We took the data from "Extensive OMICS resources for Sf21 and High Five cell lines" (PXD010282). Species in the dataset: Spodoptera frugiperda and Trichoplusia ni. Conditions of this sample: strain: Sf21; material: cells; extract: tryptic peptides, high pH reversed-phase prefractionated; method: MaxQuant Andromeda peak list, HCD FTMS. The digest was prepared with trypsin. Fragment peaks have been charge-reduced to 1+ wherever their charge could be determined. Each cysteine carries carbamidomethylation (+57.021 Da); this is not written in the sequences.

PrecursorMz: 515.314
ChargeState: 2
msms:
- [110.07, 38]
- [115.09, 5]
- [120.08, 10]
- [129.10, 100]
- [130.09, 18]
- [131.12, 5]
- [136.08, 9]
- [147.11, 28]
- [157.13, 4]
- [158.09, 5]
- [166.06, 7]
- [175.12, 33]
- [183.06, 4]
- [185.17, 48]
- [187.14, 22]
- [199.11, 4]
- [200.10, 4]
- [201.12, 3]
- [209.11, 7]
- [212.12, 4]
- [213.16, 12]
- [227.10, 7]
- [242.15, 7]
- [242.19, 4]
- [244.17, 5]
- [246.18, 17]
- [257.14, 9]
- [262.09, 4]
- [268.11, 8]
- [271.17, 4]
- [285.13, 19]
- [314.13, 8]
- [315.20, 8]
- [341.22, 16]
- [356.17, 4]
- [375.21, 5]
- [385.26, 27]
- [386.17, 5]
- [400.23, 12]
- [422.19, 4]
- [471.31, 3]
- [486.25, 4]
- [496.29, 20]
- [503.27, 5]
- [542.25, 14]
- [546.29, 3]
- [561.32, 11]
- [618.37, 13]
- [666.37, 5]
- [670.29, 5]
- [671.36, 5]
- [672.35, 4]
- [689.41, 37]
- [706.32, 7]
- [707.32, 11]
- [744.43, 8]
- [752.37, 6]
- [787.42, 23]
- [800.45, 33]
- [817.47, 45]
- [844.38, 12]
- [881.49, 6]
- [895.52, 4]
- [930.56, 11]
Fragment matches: immonium F at 120.08 | y1-H2O at 129.10 | y1-NH3 at 130.09 | y1 at 147.11 | a2 at 185.17 | y2-NH3 at 201.12 | b2 at 213.16 | y3 at 315.20 | b3 at 341.22 | AFR internal at 375.21 | y4 at 471.31 | QAFR internal at 503.27 | y5 at 618.37 | y6 at 689.41 | y7-NH3 at 800.45 | y7 at 817.47 | y8 at 930.56
Possible sequences:
  VLQAFRPAK 0.99
Modified residues: none | Intensity explained: 47% | Bond coverage: 7 of 8 | Precursor neutral mass: 1028.613 Da | Order not fixed by the main ion series: P7-A8